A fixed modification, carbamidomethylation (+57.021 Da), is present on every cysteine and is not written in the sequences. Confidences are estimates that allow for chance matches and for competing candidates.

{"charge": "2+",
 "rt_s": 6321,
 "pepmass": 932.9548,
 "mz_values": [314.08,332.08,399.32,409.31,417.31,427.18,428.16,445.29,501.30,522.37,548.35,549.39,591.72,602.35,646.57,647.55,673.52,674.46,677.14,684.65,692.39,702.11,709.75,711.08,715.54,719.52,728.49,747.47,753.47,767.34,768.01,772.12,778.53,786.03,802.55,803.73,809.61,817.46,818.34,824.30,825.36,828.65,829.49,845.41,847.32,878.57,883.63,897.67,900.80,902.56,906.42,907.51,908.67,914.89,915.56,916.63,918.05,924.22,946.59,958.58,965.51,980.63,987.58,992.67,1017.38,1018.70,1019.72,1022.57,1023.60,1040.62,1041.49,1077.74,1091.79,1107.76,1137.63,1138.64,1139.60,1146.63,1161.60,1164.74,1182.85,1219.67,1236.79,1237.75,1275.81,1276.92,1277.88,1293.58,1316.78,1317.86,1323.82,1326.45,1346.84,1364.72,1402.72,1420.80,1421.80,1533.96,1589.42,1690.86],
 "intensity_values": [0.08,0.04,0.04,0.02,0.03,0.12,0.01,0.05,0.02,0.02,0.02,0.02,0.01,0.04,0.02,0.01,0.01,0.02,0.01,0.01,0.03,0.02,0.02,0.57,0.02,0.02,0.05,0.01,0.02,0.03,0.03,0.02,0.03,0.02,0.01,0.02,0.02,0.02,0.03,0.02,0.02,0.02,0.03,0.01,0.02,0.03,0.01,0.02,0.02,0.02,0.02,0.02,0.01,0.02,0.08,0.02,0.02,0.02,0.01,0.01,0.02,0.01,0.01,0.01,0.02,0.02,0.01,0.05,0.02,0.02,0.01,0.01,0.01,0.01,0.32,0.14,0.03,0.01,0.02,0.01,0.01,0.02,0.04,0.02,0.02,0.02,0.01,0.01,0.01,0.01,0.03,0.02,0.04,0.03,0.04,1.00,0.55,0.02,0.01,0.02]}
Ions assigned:
m/z 501.30: y3 +YYR
m/z 602.35: y4 +T
m/z 878.57: y6 +YL
m/z 965.51: y7 +S
m/z 1022.57: y8 +G
m/z 1137.63: y9 +N[+0.9840]
m/z 1236.79: y10 +V
m/z 1323.82: y11 +S
m/z 1420.80: y12 +P
m/z 711.08: y12(2+)
m/z 445.29: b4
m/z 728.49: b7 +PSV
m/z 1364.72: b13
m/z 1402.72: y12-H2O
m/z 702.11: y12-H2O(2+)
m/z 314.08: b3-H2O
m/z 427.18: b4-H2O
m/z 1346.84: b13-H2O
m/z 417.31: a4
m/z 428.16: b4-H2O M+1
m/z 1023.60: y8 M+1
m/z 1138.64: y9 M+1
m/z 1237.75: y10 M+1
m/z 1421.80: y12 M+1
Proposed sequence: TETIPSVN[+0.9840]GSYLTYYR (0.98)
Mods: deamidation on N8
Elemental formula: C84H125N19O29
Monoisotopic mass: 1863.8891 Da
Backbone bonds with an ion: 9 of 15
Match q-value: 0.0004
Protein: scyllo-inositol 2-dehydrogenase (NADP(+)) IolW (iolW, O32223)
Location: 300-315
Neutral mass: 1863.895 Da
Order not shown by the fragments: T1-I4, Y11-L12, Y14-R16

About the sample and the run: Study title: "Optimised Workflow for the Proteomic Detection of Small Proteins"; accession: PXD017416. Sample: Bacillus subtilis subsp. subtilis str. 168. Sample conditions: strain: 168 trp+; material: cells; extract: trypsin digest; method: LTQ Orbitrap Elite, CID. The protein sample was treated with trypsin for digestion. Fragmentation mode: CID. Expect fragment mass errors of up to 0.5 m/z.